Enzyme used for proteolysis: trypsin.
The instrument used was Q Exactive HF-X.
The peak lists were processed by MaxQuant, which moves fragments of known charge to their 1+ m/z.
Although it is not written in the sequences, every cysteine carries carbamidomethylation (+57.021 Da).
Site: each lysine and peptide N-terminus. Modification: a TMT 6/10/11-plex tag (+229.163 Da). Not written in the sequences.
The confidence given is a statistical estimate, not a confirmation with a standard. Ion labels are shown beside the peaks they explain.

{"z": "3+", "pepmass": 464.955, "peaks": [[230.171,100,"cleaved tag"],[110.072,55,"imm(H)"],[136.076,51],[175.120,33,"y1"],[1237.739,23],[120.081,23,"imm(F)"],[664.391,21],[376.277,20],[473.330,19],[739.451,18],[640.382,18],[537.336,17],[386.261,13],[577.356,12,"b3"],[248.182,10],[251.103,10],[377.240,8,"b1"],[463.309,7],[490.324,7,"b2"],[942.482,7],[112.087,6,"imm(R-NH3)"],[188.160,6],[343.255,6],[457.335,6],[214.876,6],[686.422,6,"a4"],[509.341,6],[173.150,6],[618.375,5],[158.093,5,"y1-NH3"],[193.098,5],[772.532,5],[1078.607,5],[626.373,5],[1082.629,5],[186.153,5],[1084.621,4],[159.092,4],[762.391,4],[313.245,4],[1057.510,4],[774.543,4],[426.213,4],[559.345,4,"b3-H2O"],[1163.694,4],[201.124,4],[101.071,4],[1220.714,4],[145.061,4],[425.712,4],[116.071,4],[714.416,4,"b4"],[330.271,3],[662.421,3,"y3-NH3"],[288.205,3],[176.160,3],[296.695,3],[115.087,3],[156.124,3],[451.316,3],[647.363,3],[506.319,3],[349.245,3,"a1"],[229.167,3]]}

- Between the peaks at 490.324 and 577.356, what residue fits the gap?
  The observed gap, 87.032, agrees with the residue mass of serine (S), 87.032.

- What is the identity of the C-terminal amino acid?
  R = arginine.

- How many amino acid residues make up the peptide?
  Number of residues: 7.

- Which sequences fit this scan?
  FLSHFKR (confidence 0.98)

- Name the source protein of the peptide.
  Protein flightless-1 homolog (FLII, Q13045), residues 1030 to 1036.

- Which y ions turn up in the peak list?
  y1.

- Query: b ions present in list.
  b1, b2, b3 and b4.